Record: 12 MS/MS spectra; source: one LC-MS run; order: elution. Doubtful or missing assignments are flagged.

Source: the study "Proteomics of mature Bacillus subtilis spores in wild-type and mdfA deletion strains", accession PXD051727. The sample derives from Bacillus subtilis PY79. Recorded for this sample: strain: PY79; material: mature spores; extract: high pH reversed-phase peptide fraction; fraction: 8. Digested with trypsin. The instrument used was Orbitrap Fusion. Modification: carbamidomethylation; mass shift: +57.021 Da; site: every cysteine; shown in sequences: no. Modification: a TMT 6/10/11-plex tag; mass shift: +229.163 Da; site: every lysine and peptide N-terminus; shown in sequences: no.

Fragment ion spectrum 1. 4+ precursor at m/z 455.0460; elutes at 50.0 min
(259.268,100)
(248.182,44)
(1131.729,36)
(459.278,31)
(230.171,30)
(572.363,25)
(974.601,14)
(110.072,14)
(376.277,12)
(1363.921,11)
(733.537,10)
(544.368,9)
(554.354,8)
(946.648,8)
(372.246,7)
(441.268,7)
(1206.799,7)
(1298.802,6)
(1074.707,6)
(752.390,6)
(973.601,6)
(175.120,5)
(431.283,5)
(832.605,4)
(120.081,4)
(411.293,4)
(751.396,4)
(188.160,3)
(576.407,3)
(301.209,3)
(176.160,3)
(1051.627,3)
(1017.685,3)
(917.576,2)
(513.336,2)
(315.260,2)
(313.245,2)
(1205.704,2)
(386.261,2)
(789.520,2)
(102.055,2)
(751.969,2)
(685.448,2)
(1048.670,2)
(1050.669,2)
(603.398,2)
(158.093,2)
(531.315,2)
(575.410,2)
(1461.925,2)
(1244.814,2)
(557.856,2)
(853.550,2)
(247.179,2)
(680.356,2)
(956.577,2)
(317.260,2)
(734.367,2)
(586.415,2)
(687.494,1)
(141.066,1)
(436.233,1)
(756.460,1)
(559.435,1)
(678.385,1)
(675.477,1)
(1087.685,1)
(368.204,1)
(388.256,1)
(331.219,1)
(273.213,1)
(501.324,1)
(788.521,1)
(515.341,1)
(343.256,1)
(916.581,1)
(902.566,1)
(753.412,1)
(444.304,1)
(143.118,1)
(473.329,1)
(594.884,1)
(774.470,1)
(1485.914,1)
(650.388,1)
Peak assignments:
y1 +K: 376.28
y2 +K: 733.54
y3 +V: 832.61
y4 +N: 946.65
y5 +A: 1017.69
y6 +G: 1074.71
y7 +G: 1131.73
y8 +I: 1244.81
b1 +A: 301.21
b2 +A: 372.25
b3 +S: 459.28
b4 +L: 572.36
b5 +I: 685.45
y7-17^2: 557.86
b3-18: 441.27
b4-18: 554.35
a1: 273.21
a3: 431.28
a4: 544.37
intact tag: 230.17
Possible identities:
* AASLIGGANVKK isolated at M+1, probability 99%
Mods: only the fixed ones; Molecular formula: C73[13C]12H149N18[15N]3O21; Protein: Probable ATP-dependent RNA helicase YfmL (yfmL, O34750); Protein's organism: Bacillus subtilis

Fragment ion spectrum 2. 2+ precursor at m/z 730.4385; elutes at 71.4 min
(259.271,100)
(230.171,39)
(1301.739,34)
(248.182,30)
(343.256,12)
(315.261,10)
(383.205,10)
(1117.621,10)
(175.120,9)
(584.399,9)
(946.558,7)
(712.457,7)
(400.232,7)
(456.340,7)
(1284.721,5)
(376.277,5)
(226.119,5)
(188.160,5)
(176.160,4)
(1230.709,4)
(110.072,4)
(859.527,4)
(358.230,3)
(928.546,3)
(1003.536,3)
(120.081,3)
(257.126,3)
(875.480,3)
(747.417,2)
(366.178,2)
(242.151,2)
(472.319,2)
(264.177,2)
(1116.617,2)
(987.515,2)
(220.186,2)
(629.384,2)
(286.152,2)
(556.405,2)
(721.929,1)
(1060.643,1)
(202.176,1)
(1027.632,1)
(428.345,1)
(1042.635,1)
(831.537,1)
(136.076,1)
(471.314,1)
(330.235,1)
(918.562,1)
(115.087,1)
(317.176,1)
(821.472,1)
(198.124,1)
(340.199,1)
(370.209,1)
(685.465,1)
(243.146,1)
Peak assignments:
y1 +R: 175.12
y3 +PQ: 400.23
y6 +FSI: 747.42
y7 +Q: 875.48
y8 +Q: 1003.54
y9 +L: 1116.62
b1 +L: 343.26
b2 +L: 456.34
b3 +Q: 584.40
b4 +Q: 712.46
b5 +F: 859.53
b6 +S: 946.56
y2-17: 286.15
y3-17: 383.21
b6-18: 928.55
a1: 315.26
a2: 428.35
a3: 556.41
a5: 831.54
a6: 918.56
internal LQQ: 370.21
imm F: 120.08
intact tag: 230.17
y9+i: 1117.62
Possible identities:
* LLQQFSIPQR isolated at M+1, probability 99%
Mods: only the fixed ones; Molecular formula: C64[13C]4H112N17[15N]O17; Protein: Putative triphosphatase YjbK (yjbK, O31609); Protein's organism: Bacillus subtilis

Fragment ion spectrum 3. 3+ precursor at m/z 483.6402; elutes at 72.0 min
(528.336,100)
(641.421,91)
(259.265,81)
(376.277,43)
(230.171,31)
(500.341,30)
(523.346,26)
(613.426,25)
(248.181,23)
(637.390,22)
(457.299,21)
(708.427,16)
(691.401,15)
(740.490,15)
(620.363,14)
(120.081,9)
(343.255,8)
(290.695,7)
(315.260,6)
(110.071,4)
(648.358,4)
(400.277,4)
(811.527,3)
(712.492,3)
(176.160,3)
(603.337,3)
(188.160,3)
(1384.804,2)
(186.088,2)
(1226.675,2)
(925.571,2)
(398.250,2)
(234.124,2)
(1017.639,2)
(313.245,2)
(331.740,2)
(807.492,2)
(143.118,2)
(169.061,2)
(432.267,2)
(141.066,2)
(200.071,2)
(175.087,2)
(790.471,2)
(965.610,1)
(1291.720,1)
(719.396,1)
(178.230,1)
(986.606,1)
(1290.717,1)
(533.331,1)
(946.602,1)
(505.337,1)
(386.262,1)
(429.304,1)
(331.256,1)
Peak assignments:
y1 +K: 376.28
y2 +F: 523.35
y3 +N: 637.39
y4 +A: 708.43
y5 +V: 807.49
b1 +I: 343.26
b2 +G: 400.28
b3 +G: 457.30
b4 +A: 528.34
b5 +L: 641.42
b6 +V: 740.49
b7 +A: 811.53
b8 +N: 925.57
y2-18: 505.34
y3-17: 620.36
y4-17: 691.40
y5-17: 790.47
a1: 315.26
a3: 429.30
a4: 500.34
a5: 613.43
a6: 712.49
internal AN: 186.09
imm F: 120.08
intact tag: 230.17
Possible identities:
* IGGALVANFK isolated at M+1, probability 99%
Mods: only the fixed ones; Molecular formula: C62[13C]8H116N14[15N]2O16; Protein: Penicillin-binding protein 1A/1B (ponA, P39793); Protein's organism: Bacillus subtilis

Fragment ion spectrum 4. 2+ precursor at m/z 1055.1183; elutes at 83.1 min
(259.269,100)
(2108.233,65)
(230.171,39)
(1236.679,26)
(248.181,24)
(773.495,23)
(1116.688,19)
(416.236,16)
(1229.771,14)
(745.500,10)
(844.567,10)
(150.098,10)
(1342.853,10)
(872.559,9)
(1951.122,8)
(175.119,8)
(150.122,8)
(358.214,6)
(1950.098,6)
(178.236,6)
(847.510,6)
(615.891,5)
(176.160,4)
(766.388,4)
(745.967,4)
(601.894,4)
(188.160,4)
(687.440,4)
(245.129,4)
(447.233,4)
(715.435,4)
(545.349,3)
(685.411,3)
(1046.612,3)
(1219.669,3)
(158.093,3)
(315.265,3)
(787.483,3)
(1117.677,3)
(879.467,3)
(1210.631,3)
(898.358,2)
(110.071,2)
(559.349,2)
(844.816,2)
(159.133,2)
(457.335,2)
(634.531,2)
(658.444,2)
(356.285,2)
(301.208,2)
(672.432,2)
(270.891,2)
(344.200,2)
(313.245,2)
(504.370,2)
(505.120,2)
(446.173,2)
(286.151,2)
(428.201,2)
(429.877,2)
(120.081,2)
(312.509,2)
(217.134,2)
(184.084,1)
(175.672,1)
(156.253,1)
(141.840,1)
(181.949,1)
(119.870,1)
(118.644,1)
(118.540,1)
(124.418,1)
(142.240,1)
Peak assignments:
y1 +R: 175.12
y5: 447.23
y8 +FTA: 766.39
y9 +I: 879.47
y12 +PFI: 1236.68
b1 +A: 301.21
b2 +D: 416.24
b3 +K: 773.50
b4 +V: 872.56
b6 +PF: 1116.69
b7 +I: 1229.77
b8 +I: 1342.85
y1-17: 158.09
y3-17: 286.15
b10-17^2: 787.48
a3: 745.50
a4: 844.57
parent: 2108.23
internal VPF: 344.20
internal PFI: 358.21
imm F: 120.08
intact tag: 230.17
Possible identities:
* ADKVPFIIFTASGGAR isolated at M+1, probability 99%
Mods: only the fixed ones; Molecular formula: C92[13C]8H160N22[15N]2O25; Protein: Acetyl-coenzyme A carboxylase carboxyl transferase subunit beta (accD, C0SP93); Protein's organism: Bacillus subtilis

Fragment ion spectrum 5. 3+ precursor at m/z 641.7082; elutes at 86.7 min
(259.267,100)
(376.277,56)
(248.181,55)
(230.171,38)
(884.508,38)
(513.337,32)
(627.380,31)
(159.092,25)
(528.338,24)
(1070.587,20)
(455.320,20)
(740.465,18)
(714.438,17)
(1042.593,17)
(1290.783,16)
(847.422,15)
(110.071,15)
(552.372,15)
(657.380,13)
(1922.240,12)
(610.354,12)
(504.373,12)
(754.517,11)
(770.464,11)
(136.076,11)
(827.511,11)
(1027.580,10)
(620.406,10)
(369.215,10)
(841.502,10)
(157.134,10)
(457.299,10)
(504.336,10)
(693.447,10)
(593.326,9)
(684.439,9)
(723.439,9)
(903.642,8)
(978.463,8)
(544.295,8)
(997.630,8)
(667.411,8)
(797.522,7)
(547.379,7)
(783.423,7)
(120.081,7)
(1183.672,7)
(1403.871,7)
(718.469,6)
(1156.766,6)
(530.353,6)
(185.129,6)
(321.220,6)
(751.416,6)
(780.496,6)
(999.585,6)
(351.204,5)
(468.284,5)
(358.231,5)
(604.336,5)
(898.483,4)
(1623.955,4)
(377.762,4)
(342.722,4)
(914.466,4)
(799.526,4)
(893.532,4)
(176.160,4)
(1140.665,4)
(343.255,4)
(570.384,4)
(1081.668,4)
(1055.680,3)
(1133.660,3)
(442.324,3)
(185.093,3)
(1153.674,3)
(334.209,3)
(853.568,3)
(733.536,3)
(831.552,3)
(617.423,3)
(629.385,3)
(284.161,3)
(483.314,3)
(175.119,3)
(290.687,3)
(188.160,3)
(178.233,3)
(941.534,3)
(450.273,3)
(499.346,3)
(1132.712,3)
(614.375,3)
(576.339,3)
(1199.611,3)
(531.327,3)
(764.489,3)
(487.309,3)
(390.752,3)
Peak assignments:
y1 +K: 376.28
y2 +Q: 504.34
y3 +L: 617.42
y4 +T: 718.47
y5 +L: 831.55
b3 +M(ox)NI: 604.34
b5 +QD: 847.42
b6 +M: 978.46
y2-17: 487.31
b5-64: 783.42
b6-64: 914.47
a3: 576.34
intact tag: 230.17
Possible identities:
* M(ox)NIQDMILTLQK isolated at M+1, probability 85%
Mods: oxidation on M1; Molecular formula: C78[13C]8H150N18[15N]2O24S2; Protein: Glycine--tRNA ligase alpha subunit (glyQ, P54380); Protein's organism: Bacillus subtilis

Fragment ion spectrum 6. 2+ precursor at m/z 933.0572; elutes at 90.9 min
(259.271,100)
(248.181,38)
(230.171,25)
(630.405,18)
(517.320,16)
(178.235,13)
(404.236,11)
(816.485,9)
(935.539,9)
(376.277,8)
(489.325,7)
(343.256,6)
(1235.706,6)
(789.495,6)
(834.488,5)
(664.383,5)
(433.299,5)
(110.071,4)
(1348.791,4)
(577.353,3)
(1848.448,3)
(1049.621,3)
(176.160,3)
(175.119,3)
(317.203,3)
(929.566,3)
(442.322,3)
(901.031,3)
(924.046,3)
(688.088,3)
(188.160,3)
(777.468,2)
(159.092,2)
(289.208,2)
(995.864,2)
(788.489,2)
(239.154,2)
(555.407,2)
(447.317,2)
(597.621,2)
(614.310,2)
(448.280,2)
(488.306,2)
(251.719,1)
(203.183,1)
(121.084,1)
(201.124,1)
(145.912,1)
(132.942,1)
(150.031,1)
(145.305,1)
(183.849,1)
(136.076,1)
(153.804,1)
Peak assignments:
y1 +K: 376.28
y2 +G: 433.30
y4 +GS: 577.35
y5 +S: 664.38
y6 +L: 777.47
y7 +G: 834.49
y8 +T: 935.54
b1 +S: 317.20
b2 +S: 404.24
b3 +I: 517.32
b4 +L: 630.41
b5 +W: 816.49
b6 +L: 929.57
a1: 289.21
a3: 489.33
a5: 788.49
parent-17^2: 924.05
imm W: 159.09
intact tag: 230.17
a5+i: 789.50
Possible identities:
* SSILWLTGLSGSGK isolated at M+1, probability 99%
Mods: only the fixed ones; Molecular formula: C79[13C]8H144N18[15N]2O24; Protein: Probable adenylyl-sulfate kinase (cysC, O34577); Protein's organism: Bacillus subtilis

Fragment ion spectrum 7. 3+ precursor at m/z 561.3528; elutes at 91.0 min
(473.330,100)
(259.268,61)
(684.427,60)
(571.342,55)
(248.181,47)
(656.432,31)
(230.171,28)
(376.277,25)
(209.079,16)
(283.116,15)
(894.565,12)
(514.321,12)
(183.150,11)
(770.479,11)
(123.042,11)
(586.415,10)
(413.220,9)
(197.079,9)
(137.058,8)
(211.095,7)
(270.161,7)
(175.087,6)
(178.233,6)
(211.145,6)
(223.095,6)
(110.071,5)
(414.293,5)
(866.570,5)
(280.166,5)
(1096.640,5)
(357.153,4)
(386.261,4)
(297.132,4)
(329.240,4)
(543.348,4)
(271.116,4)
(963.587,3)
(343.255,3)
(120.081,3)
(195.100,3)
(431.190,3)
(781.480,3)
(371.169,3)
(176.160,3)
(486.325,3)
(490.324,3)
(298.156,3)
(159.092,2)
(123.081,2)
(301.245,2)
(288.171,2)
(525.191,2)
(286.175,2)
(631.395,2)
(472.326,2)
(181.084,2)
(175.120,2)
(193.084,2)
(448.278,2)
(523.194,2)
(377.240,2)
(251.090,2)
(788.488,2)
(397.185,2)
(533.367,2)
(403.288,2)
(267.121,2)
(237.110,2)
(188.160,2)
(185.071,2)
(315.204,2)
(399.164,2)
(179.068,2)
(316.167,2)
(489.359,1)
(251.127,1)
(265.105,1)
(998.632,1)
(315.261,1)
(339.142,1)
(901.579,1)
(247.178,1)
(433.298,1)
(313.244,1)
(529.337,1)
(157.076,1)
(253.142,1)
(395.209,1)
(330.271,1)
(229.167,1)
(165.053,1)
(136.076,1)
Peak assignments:
y1 +K: 376.28
y2 +P: 473.33
y3 +L: 586.42
y4 +W(ox): 788.49
y5 +L: 901.58
y6 +P: 998.63
b1 +V: 329.24
b2 +G: 386.26
b3 +Q: 514.32
b4 +G: 571.34
b5 +L: 684.43
b6 +P: 781.48
b7 +L: 894.57
b8 +W(ox): 1096.64
y4-18: 770.48
a1: 301.25
a3: 486.33
a4: 543.35
a5: 656.43
a7: 866.57
internal LP-28: 183.15
internal LP: 211.15
internal LW(ox)-28: 288.17
internal LW(ox): 316.17
internal PLW(ox): 413.22
imm W: 159.09
intact tag: 230.17
Possible identities:
* VGQGLPLW(ox)LPK, probability 90%
Mods: oxidation on W8; Molecular formula: C75[13C]8H134N16[15N]2O18; Precursor mass error: +2.0 ppm; Protein: Threonine--tRNA ligase 1 (thrS, P18255); Protein's organism: Bacillus subtilis

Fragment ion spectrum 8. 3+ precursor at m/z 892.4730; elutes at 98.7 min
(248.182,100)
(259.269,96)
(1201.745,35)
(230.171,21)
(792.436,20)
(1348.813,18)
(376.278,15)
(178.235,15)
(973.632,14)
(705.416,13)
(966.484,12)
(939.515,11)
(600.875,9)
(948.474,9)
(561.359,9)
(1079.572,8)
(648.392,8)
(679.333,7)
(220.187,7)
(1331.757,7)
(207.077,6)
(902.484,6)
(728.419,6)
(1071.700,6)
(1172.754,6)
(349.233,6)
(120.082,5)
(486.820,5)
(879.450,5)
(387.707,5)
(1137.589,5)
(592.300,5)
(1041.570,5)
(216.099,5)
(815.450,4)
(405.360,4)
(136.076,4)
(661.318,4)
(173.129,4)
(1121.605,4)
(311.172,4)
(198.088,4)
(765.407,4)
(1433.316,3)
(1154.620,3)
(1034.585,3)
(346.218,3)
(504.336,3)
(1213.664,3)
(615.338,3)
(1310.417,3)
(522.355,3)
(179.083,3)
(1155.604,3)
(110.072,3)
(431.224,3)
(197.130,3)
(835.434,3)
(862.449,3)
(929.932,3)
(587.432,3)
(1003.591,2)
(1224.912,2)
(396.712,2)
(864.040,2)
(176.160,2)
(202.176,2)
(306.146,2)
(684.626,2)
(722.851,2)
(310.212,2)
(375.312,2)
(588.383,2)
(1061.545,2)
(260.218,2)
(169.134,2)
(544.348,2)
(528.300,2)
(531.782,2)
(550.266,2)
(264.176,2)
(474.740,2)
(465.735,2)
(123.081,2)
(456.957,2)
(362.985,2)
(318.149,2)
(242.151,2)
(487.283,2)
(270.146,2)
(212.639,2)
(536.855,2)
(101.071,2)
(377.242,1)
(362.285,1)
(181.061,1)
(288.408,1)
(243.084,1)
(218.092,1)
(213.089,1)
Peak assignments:
y1 +K: 376.28
y2 +Q: 504.34
y3 +G: 561.36
y4 +S: 648.39
y5 +G: 705.42
y7 +FS: 939.52
b3 +M(ox)SQ: 592.30
b4 +S: 679.33
b6 +IS: 879.45
b7 +S: 966.48
b8 +L: 1079.57
y9-17: 1137.59
b3-64: 528.30
b4-64: 615.34
b4-18: 661.32
b5-64: 728.42
b6-64: 815.45
b7-64: 902.48
b7-18: 948.47
imm Q: 101.07
imm F: 120.08
intact tag: 230.17
Possible identities:
* M(ox)SQSISSLQSLLNTFSGSGQK isolated at M+1, probability 60%
* M(ox)SQSISSLQSLLN(deam)TFSGSGQK, probability 30%
* M(ox)SQSISSLQ(deam)SLLNTFSGSGQK, probability 5%
The 1 Da shift has two readings: isotope or deamidation.
Protein: Uncharacterized protein YlbD (ylbD, O34880); Protein's organism: Bacillus subtilis

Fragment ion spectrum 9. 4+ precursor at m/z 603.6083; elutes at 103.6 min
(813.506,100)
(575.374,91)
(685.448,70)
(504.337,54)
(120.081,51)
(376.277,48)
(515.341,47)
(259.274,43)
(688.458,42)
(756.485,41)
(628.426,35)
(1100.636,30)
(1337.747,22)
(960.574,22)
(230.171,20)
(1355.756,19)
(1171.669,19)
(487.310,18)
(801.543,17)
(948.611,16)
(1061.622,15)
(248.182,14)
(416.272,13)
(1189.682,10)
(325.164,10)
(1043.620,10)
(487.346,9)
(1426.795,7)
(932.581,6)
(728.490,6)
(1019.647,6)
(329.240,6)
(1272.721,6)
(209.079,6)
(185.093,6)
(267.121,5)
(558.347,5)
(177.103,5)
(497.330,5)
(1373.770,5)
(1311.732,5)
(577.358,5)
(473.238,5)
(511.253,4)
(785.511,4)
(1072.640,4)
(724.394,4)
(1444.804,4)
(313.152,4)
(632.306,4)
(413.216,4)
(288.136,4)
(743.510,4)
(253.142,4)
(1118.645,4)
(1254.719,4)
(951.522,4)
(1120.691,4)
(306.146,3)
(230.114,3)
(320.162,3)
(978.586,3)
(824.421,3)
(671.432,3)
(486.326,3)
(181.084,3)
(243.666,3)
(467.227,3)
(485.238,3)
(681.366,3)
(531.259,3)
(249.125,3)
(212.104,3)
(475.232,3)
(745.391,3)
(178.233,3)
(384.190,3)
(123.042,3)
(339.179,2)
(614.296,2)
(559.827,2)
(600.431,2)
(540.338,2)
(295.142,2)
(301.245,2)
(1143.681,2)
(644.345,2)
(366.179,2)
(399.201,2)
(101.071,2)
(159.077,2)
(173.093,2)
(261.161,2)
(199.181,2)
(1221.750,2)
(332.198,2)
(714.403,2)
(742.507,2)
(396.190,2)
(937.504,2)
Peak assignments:
y1 +K: 376.28
y2 +Q: 504.34
y3 +A: 575.37
y4 +I: 688.46
y5 +L: 801.54
y6 +F: 948.61
y7 +A: 1019.65
y8 +T: 1120.69
y9 +T: 1221.75
b1 +V: 329.24
b2 +S: 416.27
b3 +V: 515.34
b4 +I: 628.43
b5 +G: 685.45
b6 +A: 756.49
b7 +G: 813.51
b8 +F: 960.57
b9 +T: 1061.62
b10 +G: 1118.65
b11 +A: 1189.68
y2-18: 486.33
y2-17: 487.31
y3-17: 558.35
y4-17: 671.43
b3-18: 497.33
b9-18: 1043.62
b10-18: 1100.64
b11-18: 1171.67
b12-18: 1272.72
b13-18: 1373.77
b14-18: 1444.80
a1: 301.25
a3: 487.35
a4: 600.43
a6: 728.49
a7: 785.51
a8: 932.58
internal TG: 159.08
internal AT: 173.09
internal TGA-18: 212.10
internal TGA: 230.11
internal FT: 249.13
internal FL: 261.16
internal GFT-18: 288.14
internal GFT: 306.15
internal TAF: 320.16
internal AFL: 332.20
imm Q: 101.07
imm F: 120.08
intact tag: 230.17
Possible identities:
* VSVIGAGFTGATTAFLIAQK isolated at M+1, probability 99%
Mods: only the fixed ones; Molecular formula: C106[13C]8H186N24[15N]2O30; Protein: Malate dehydrogenase (mdh, P49814); Protein's organism: Bacillus subtilis

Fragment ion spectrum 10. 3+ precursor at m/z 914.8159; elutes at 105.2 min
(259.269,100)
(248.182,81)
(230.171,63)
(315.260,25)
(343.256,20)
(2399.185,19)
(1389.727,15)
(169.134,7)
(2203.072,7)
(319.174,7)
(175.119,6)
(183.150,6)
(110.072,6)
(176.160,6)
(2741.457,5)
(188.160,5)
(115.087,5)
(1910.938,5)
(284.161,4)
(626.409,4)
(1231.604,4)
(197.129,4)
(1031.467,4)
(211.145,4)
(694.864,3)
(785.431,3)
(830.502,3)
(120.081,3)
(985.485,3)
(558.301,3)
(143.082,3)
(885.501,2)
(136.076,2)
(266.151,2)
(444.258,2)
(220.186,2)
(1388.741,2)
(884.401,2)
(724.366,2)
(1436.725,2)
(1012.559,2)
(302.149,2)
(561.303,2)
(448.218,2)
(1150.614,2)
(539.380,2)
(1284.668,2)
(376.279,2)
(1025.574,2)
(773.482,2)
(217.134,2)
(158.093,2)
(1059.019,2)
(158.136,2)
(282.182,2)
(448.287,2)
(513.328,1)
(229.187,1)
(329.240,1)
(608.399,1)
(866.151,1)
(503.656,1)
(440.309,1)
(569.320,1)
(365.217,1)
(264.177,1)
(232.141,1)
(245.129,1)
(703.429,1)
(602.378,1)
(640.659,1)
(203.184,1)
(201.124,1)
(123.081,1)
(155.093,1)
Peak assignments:
y1 +R: 175.12
y2 +G: 232.14
y3 +S: 319.17
y4 +E: 448.22
y5 +L: 561.30
y6 +Y: 724.37
y7 +C: 884.40
y8 +F: 1031.47
y9 +K: 1388.74
y9^2: 694.86
y13: 1910.94
b1 +L: 343.26
b2 +P: 440.31
b3 +V: 539.38
b4 +S: 626.41
b5 +F: 773.48
b6 +G: 830.50
y1-17: 158.09
y3-17: 302.15
b4-18: 608.40
a1: 315.26
internal PVS-18: 266.15
internal PVS: 284.16
imm F: 120.08
imm Y: 136.08
intact tag: 230.17
Possible identities:
* LPVSFGPFYDKFCYLESGR isolated at M+2, probability 99%
Mods: only the fixed ones; Molecular formula: C124[13C]8H192N26[15N]2O33S; Protein: Teichoic acid poly(glycerol phosphate) polymerase (tagF, P13485); Protein's organism: Bacillus subtilis

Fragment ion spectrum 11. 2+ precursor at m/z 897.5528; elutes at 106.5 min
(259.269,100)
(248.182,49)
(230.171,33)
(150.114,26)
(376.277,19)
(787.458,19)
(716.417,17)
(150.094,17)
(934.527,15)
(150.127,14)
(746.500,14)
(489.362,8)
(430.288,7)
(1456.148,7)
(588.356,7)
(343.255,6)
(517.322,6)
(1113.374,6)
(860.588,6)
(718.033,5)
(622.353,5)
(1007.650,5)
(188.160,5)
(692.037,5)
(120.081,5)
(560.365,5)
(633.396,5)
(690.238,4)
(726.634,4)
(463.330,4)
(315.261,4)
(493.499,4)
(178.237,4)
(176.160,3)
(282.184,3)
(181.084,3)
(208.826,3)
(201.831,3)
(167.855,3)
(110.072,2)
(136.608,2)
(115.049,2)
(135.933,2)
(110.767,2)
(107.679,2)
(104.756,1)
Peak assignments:
y1 +K: 376.28
y2 +L: 489.36
y5 +GSL: 746.50
b1 +L: 343.26
b2 +S: 430.29
b3 +S: 517.32
b4 +A: 588.36
b5 +Q: 716.42
b6 +A: 787.46
b7 +F: 934.53
a1: 315.26
a4: 560.37
imm F: 120.08
intact tag: 230.17
Possible identities:
* LSSAQAFIGSLLK isolated at M+1, probability 99%
Mods: only the fixed ones; Molecular formula: C77[13C]8H143N17[15N]2O22; Protein: Protein DegV (degV, P32436); Protein's organism: Bacillus subtilis

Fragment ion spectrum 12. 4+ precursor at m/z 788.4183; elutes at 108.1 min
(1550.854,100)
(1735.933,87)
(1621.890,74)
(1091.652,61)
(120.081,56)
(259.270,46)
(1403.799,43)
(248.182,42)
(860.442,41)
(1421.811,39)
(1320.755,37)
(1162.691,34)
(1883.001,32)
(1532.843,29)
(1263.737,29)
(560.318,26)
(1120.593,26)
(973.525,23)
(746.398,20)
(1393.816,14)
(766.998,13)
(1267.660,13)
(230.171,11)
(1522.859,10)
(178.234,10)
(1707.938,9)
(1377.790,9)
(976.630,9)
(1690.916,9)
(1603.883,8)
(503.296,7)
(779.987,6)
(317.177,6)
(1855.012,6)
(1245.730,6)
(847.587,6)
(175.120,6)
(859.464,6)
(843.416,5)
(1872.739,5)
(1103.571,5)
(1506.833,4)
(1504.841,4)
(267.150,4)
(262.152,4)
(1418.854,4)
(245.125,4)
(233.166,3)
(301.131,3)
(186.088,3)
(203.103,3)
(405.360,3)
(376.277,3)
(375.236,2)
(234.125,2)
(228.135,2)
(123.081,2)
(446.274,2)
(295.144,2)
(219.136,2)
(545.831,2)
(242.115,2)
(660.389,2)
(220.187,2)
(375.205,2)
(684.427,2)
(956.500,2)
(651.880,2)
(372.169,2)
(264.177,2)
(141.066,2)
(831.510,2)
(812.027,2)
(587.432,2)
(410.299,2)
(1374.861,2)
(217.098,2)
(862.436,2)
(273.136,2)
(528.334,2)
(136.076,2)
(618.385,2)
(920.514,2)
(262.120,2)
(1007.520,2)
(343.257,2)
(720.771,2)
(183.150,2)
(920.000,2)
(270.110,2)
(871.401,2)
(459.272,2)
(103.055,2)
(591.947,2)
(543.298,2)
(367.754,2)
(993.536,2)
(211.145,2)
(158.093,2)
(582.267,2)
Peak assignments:
y1 +R: 175.12
y2 +S: 262.15
y3 +I: 375.24
y4 +A: 446.27
y5 +G: 503.30
y6 +G: 560.32
y7 +W: 746.40
y8 +N: 860.44
y9 +I: 973.53
y10 +F: 1120.59
y11 +F: 1267.66
b1 +K: 587.43
b2^2 +F: 367.75
b3 +L: 847.59
b4 +E: 976.63
b5 +D: 1091.65
b6 +A: 1162.69
b7 +T: 1263.74
b8 +G: 1320.76
b9 +T: 1421.81
b10 +E: 1550.85
b11 +A: 1621.89
b12 +N: 1735.93
b13 +F: 1883.00
y1-17: 158.09
y2-17: 245.13
y8-17: 843.42
y9-17: 956.50
y10-17: 1103.57
b7-18: 1245.73
b8-18^2: 651.88
b9-18: 1403.80
b10-18: 1532.84
b11-18: 1603.88
b12-18^2: 859.46
a9: 1393.82
a10: 1522.86
a12: 1707.94
a13: 1855.01
internal AN: 186.09
internal IN: 228.14
internal NF-28: 234.13
internal NF: 262.12
internal FF-28: 267.15
internal NW-28: 273.14
internal FF: 295.14
internal NW: 301.13
internal WGGA: 372.17
internal FIN: 375.21
imm F: 120.08
intact tag: 230.17
Possible identities:
* KFLEDATGTEANFFFINWGGAISR isolated at M+1, probability 99%
Mods: only the fixed ones; Molecular formula: C141[13C]8H219N33[15N]2O40; Protein: Uncharacterized FAD-linked oxidoreductase YvdP (yvdP, O06997); Protein's organism: Bacillus subtilis